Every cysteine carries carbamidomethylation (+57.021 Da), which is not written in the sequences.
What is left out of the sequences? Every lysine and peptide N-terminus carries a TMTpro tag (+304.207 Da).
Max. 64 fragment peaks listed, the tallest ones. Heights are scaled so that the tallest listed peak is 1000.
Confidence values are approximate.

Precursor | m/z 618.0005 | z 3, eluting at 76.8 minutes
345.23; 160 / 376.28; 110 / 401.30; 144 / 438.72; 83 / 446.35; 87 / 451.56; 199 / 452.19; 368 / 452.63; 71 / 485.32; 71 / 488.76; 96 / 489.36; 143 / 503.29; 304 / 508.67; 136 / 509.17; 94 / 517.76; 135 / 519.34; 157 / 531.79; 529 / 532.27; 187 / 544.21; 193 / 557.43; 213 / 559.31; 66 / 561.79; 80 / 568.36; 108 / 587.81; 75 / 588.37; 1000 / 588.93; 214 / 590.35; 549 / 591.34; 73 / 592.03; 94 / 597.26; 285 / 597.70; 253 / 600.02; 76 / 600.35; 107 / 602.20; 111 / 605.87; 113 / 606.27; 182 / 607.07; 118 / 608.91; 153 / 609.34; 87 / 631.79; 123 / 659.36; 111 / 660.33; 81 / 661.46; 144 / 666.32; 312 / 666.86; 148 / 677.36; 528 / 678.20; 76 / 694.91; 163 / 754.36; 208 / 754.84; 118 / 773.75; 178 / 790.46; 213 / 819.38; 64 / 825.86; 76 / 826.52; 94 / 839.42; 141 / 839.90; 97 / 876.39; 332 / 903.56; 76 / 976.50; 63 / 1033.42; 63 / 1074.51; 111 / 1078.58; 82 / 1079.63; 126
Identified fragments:
345.23	y3 +GLR
446.35	y4 +T
503.29	y5 +G
590.35	y6 +S
677.36	y7 +S
790.46	y8 +L
976.50	y9 +W
488.76	y9++
1033.42	y10 +G
517.76	y10++
376.28	b1 +A
661.46	b4 +ADV
819.38	b6 +SA
876.39	b7 +G
531.79	b8++ +W
588.37	b9++ +L
631.79	b10++ +S
754.36	b13++ +SGT
839.42	b15++ +GL
485.32	y5-H2O
659.36	y7-H2O
666.32	b11-H2O++
591.34	y6 13C
678.20	y7 13C
Call: AADVSAGWLSSGTGLR (99%)
Elemental formula: C74[13C]7H131N21[15N]2O26
Precursor error: -0.8 ppm
Matched intensity: 50%
Backbone bonds with an ion: 11 of 15
From protein: Rod shape-determining protein MreD (KY5_2723c, A0A291Q7P2)
Residues: 179-194
Neutral mass: 1850.980 Da

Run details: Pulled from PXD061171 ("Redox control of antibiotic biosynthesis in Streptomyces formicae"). The biological material was derived from Streptomyces formicae. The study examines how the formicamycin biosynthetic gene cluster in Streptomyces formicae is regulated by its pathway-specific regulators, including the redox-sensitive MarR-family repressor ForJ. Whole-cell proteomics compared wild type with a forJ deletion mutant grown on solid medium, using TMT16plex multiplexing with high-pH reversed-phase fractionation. Conditions of this sample: material: whole-cell biomass; medium: SFM agar; time: 5 days growth. Digestion of the proteins employed trypsin. Instrument and fragmentation method: Orbitrap Eclipse, CID. Expect fragment mass errors of up to 0.5 m/z.